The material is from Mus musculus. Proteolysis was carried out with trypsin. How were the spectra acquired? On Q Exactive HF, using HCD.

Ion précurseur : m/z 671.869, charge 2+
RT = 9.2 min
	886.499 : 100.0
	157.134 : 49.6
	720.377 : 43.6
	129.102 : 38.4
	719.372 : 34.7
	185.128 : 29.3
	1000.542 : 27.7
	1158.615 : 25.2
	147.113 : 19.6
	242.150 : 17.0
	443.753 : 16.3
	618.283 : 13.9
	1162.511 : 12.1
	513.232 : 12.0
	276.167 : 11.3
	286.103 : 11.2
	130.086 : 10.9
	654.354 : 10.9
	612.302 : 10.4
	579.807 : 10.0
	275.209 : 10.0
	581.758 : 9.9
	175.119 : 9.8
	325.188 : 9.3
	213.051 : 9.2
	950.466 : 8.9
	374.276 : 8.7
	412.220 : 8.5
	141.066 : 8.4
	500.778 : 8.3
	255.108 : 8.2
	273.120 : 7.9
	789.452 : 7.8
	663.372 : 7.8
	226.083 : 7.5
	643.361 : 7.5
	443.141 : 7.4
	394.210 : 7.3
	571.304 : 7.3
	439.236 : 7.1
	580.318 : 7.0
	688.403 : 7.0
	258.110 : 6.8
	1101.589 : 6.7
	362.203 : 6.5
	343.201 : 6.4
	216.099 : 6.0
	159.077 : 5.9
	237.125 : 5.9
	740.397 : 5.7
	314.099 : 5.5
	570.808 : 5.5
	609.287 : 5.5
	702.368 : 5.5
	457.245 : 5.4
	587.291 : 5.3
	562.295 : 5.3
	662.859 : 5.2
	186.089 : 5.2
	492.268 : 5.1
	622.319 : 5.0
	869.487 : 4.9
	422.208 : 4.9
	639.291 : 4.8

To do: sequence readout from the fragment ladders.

Neutral mass 1341.723 Da (precursor m/z 671.869, 2+).

y series read C-terminus first; origin at water plus a proton (19.018):
y1 147.113: +128.095 = K
y2 275.209: +128.096 = K
y3 374.276: +99.067 = V
y(n) 688.403: +314.127 = perhaps Q + W (order unknown)
y(n) 789.452: +101.049 = T
y(n) 886.499: +97.047 = P
y(n) 1000.542: +114.043 = N
y(n) 1101.589: +101.047 = T
y(n) 1158.615: +57.026 = G
Gap from the last y ion to MH+: 184.12 = perhaps A + L/I (order unknown)

From the N-terminus, the b series, with one proton (1.007) as its origin:
b2 185.128: +184.121 = perhaps A + L/I (order unknown)
b3 242.150: +57.022 = G
b4 343.201: +101.051 = T
b5 457.245: +114.044 = N

These steps get as far as [184.121 Da]GTNPT[314.127 Da]VKK, leaving the gaps open.

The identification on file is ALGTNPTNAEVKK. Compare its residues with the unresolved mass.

184.121 = AL (calculated 184.121)
314.127 = NAE (calculated 314.123)
The peptide's calculated mass is 1341.725 Da.

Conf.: almost certain, 99%
Ions assigned:
* 147.113 = y1 +K
* 275.209 = y2 +K
* 374.276 = y3 +V
* 688.403 = y6 +NAE
* 789.452 = y7 +T
* 886.499 = y8 +P
* 443.753 = y8(2+)
* 1000.542 = y9 +N
* 500.778 = y9(2+)
* 1101.589 = y10 +T
* 1158.615 = y11 +G
* 579.807 = y11(2+)
* 185.128 = b2 +AL
* 242.150 = b3 +G
* 343.201 = b4 +T
* 457.245 = b5 +N
* 129.102 = y1-H2O
* 130.086 = y1-NH3
* 492.268 = y9-NH3(2+)
* 570.808 = y11-H2O(2+)
* 571.304 = y11-NH3(2+)
* 325.188 = b4-H2O
* 439.236 = b5-H2O
* 157.134 = a2
* 662.859 = parent-H2O(2+)
* 141.066 = int(GT-H2O)
* 159.077 = int(GT)
* 186.089 = int(NA)
* 216.099 = int(TN)
* 255.108 = int(GTN-H2O)
* 273.120 = int(GTN)
* 513.232 = int(PTNAE)
* 612.302 = int(PTNAEV)